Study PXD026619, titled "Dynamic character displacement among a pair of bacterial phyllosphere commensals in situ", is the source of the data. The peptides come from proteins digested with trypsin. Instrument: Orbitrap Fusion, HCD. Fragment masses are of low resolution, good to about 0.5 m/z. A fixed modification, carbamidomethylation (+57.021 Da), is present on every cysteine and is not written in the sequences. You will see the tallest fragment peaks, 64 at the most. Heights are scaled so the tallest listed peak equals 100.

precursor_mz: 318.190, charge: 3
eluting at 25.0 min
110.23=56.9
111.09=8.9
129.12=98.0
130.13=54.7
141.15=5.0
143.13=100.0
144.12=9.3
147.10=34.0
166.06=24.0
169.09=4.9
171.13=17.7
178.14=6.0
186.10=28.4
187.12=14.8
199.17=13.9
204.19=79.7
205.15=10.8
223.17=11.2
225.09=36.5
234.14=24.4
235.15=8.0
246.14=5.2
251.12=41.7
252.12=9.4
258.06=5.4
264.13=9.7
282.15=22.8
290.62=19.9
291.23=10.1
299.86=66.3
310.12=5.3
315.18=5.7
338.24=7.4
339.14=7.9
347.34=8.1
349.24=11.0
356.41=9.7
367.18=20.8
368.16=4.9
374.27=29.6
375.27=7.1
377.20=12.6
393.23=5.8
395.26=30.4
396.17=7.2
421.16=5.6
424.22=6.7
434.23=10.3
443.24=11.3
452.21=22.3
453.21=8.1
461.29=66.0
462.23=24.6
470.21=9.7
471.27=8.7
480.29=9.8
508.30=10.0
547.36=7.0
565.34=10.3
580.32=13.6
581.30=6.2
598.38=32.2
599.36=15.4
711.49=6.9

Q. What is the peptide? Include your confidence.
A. AGIIHSGIGK (99%)

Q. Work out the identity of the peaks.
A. 110.23 is immonium H; 129.12 is b2; 147.10 is y1; 204.19 is y2; 299.86 is y6++; 356.41 is y7++; 374.27 is y4; 461.29 is y5; 462.23 is y5 isotope; 598.38 is y6; 599.36 is y6 isotope; 711.49 is y7

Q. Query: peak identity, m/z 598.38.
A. The peak at m/z 598.38 belongs to y6, i.e. the last 6 residues (HSGIGK), charge 1+.

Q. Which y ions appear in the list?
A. y1, y2, y4, y5, y6 and y7.